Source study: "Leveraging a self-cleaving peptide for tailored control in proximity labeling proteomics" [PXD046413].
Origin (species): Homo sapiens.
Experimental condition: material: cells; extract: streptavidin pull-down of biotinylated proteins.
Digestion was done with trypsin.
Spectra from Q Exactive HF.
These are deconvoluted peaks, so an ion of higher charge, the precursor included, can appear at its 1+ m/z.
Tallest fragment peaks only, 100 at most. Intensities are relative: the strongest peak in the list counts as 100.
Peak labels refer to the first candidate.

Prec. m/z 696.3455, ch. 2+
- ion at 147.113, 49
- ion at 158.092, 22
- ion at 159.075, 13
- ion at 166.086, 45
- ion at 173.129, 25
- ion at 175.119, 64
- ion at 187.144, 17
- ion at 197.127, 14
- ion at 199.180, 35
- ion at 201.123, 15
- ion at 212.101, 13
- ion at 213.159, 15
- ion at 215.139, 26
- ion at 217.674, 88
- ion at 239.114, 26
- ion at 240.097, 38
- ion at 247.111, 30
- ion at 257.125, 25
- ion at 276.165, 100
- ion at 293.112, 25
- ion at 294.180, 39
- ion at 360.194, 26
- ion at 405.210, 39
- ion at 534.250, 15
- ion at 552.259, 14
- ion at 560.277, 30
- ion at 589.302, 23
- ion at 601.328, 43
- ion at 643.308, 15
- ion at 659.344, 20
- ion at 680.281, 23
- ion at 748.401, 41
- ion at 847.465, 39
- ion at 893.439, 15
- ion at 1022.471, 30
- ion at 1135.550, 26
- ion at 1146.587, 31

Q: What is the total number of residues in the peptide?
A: A total of 11 residues.

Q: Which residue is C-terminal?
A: Lysine, symbol K.

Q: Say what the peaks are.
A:
y1+ +K	147.113
y2+ +F	294.180
y4+ +EE	552.259
y7+ +NNL	893.439
y8+ +E	1022.471
y9+ +L	1135.550
b2+ +QQ	257.125
y3-H2O+	405.210
y4-H2O+	534.250
b2-H2O+	239.114
b2-NH3+	240.097

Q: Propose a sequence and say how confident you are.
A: QQLENNLEEFK
Est. probability: 99%
Could also be: none close

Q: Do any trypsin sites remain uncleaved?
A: No.